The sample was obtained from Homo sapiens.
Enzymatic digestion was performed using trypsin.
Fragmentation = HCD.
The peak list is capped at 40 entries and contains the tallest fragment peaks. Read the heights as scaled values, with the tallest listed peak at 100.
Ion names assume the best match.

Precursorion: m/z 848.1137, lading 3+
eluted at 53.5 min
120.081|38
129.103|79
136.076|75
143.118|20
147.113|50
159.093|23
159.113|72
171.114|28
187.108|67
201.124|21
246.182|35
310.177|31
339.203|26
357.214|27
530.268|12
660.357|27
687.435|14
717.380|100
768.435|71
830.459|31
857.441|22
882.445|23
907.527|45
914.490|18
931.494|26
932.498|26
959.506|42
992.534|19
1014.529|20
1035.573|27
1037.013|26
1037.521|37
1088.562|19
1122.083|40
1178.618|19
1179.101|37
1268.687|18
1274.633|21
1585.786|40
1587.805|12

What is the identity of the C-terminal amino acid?
Lysine, K.

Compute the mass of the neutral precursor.
Subtract 1.00728 from the m/z and multiply the result by 3: 2541.319 Da.

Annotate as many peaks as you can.
- y(1), 147.113
- y(2), 246.182
- y(6), 660.357
- y(7), 717.380
- y(8), 830.459
- y(9), 959.506
- y(10), 1088.562
- y(11), 1274.633
- y(14), 1585.786
- y(15)^2+, 857.441
- y(18)^2+, 1037.013
- y(20)^2+, 1122.083
- y(21)^2+, 1178.618
- b(2), 187.108
- b(4), 357.214
- b(12), 1268.687
- y(1)-H2O, 129.103
- b(4)-H2O, 339.203
- a(2), 159.113
- internal IG-CO, 143.118
- internal IG, 171.114
- W immonium, 159.093
- y(18)^2+ M+1, 1037.521

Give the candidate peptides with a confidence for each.
1. SVIGLMDIKPVDWEEIGGLEDVK - 99%

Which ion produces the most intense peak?
m/z: 717.380 | Ion: y(7) | Description: the last 7 residues (GGLEDVK), charge 1+